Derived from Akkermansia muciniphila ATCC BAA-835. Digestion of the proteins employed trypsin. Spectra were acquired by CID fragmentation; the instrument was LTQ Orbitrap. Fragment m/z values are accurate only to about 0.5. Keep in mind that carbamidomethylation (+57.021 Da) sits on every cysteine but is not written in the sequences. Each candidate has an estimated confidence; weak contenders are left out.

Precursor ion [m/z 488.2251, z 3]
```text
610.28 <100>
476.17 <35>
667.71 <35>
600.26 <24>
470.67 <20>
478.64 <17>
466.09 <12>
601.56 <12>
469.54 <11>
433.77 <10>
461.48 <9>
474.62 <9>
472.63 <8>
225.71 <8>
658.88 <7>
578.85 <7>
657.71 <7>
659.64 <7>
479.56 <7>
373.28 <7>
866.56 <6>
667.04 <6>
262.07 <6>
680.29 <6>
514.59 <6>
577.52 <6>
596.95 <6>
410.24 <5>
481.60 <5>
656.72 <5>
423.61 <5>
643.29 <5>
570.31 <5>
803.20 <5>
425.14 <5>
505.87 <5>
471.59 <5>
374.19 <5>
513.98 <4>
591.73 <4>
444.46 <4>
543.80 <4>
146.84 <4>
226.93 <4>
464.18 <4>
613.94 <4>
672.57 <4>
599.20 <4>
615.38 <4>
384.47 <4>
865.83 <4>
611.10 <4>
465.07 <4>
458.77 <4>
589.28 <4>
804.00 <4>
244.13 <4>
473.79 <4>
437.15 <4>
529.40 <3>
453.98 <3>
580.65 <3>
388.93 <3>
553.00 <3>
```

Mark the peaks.
680.29,y5
866.56,y6 +W
433.77,y6^2+
610.28,y9^2+ +PQK
667.71,y10^2+ +D
469.54,b4
601.56,y9-H2O^2+

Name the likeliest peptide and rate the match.
KDPQKWEDECK
Confidence: 99%
Next best: nothing close